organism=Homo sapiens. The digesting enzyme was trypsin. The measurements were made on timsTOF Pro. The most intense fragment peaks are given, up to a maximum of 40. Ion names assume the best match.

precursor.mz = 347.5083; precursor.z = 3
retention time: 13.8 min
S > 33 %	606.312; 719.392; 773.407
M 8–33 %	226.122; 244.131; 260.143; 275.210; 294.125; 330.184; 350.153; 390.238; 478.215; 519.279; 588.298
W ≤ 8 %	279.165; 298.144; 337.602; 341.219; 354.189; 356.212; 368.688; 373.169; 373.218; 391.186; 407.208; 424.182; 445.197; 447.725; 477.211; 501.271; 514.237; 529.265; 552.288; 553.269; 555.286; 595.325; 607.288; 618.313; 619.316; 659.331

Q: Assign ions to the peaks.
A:
- 275.210: y2 +KK
- 390.238: y3 +D
- 519.279: y4 +E
- 260.143: y4^2
- 606.312: y5 +S
- 719.392: y6 +L
- 501.271: y4-H2O
- 588.298: y5-H2O
- 294.125: a2
- 407.208: a3
- 244.131: int(DK)
- 445.197: int(LSED)

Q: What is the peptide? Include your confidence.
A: FC[Propionamide]LSEDKK (very strong, 99%)

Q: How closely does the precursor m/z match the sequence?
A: The calculated m/z is 347.5076, so the error is +2.1 ppm.

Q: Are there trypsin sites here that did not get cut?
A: Missed cleavage count: 1; located after K7.